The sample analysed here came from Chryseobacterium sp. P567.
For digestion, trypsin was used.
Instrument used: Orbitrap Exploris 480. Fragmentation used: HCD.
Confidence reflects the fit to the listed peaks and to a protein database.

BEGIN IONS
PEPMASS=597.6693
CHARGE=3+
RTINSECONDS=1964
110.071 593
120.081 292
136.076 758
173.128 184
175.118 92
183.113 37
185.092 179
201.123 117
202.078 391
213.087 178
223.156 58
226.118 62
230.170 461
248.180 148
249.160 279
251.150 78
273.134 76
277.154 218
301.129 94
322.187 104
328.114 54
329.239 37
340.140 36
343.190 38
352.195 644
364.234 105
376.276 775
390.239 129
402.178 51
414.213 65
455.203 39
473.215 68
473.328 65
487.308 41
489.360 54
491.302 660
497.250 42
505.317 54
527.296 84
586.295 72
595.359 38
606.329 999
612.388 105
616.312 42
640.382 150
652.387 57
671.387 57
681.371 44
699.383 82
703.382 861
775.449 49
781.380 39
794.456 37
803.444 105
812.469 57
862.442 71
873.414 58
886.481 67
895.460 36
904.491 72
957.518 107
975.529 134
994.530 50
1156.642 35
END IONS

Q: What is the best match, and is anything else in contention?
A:
- YLILHYTALPDDK[+229.1629] [high, 99%]

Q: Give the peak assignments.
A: 110.071 is imm(H), 136.076 is imm(Y), 185.092 is int PD-CO, 213.087 is int PD, 223.156 is int LH-CO, 230.170 is intact tag, 249.160 is a2, 251.150 is int LH, 273.134 is int HY-CO, 277.154 is b2, 301.129 is int HY, 328.114 is int PDD, 343.190 is y4-H2O^2, 352.195 is y4^2, 364.234 is int ILH, 376.276 is y1, 390.239 is b3, 402.178 is int HYT, 414.213 is int LHY, 473.215 is int HYTA, 491.302 is y2, 527.296 is int ILHY, 606.329 is y3, 612.388 is a5, 640.382 is b5, 703.382 is y4, 775.449 is a6, 803.444 is b6, 886.481 is b7-H2O, 904.491 is b7, 957.518 is b8-H2O, 975.529 is b8

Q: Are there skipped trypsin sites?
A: No missed cleavages.

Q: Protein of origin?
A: N-acetylmuramoyl-L-alanine amidase (AOB46_20050, A0A0N0ZW36, Chryseobacterium indologenes), residues 107 to 119 (shared; other genes: 4).